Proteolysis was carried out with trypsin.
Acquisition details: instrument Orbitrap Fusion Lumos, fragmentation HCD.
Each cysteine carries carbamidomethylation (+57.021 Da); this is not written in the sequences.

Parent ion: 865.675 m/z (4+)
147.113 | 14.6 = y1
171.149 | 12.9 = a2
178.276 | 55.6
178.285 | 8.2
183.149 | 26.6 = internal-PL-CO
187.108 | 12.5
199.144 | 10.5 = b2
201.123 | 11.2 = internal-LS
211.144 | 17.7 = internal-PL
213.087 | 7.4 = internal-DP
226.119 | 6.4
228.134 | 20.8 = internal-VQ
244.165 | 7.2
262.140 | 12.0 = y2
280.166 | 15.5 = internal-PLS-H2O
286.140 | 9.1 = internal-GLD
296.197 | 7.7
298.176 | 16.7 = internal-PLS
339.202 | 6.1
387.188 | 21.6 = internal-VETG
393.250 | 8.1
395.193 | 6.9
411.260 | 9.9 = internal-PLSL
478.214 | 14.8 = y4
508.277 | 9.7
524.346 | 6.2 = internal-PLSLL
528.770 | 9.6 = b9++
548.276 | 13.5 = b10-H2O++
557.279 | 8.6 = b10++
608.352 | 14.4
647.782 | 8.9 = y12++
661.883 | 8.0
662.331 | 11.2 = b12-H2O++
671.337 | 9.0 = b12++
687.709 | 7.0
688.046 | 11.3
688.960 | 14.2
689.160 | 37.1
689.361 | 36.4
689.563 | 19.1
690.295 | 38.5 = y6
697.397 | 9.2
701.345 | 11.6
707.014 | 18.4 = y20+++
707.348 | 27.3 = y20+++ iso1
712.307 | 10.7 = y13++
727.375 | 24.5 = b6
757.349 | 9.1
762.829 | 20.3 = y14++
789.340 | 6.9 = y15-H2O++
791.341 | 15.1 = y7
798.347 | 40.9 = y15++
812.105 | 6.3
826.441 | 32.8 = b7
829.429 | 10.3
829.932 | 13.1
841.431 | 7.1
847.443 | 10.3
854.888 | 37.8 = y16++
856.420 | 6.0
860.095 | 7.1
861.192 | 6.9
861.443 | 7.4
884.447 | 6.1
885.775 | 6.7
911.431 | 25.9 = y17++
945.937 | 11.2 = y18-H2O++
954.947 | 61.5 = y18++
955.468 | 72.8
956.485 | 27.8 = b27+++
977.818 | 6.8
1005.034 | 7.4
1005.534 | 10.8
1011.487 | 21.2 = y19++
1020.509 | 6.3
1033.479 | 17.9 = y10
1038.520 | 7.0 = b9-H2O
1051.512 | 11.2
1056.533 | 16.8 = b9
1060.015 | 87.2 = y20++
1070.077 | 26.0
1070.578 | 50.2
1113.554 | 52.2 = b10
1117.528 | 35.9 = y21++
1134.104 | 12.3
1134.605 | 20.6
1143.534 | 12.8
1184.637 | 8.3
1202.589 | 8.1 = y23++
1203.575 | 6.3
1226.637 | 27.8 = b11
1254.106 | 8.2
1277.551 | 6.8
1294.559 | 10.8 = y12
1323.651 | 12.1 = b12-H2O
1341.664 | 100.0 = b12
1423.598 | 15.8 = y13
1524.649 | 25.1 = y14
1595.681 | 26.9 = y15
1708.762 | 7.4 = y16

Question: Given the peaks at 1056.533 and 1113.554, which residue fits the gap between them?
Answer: Gap 57.021: glycine (G), residue mass 57.021.

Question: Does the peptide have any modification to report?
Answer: The answer is no.

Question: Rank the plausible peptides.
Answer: VVQREDVETGLDPLSLLATECTGGKTPDSEDK - 0.99

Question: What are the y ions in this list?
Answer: y1, y2, y4, y6, y7, y10, y12, y13, y14, y15, y16, y17, y18, y19, y20, y21 and y23.

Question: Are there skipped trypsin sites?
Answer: 2; cleavage was missed after R4 and K25.

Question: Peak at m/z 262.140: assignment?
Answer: m/z 262.140 is identified as y2, representing the last 2 residues (DK), charge 1+.